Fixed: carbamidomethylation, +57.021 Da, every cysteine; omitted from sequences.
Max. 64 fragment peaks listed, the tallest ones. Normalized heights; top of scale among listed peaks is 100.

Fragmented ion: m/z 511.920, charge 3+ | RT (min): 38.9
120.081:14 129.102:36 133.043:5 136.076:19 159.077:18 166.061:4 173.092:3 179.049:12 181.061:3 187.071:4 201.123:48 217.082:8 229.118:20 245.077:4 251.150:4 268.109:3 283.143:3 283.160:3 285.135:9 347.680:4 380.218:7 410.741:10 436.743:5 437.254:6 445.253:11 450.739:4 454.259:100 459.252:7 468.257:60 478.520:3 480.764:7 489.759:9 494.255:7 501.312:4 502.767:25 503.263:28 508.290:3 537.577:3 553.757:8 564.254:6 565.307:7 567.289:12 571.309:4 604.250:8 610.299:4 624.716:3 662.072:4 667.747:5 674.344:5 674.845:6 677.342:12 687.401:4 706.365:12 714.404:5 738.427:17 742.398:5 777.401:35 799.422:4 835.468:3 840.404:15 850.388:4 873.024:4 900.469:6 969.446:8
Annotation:
133.043,imm(C(cam))
136.076,imm(Y)
159.077,a2+
179.049,y1+
187.071,b2+
283.160,b5++
347.680,b6++
553.757,y8++
564.254,y4+
565.307,b5+
610.299,y9++
674.344,y10++
674.845,y10++ isotope
677.342,y5+
840.404,y6+
969.446,y7+
Proposed peptides:
  DAKLHEYIRQTC (99%)
Molecular formula: C65H104N20O21S
Share of listed intensity explained: 19%
Bond coverage: 8 of 11
Species: Trichoplusia ni
Precursor neutral mass: 1532.738 Da
Stretches of unproven order: D1-A2, R9-T11

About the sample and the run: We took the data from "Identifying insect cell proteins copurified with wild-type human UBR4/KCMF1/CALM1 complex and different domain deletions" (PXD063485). Sample origin: Trichoplusia ni. The sample: strain: High Five cells; material: purified recombinant human UBR4/KCMF1/CALM1 complex with copurified insect proteins; extract: HisTrap affinity and size-exclusion purification. Proteolytic enzyme: Asp-N. The instrument in this experiment was Orbitrap Exploris 480; ions were fragmented by HCD.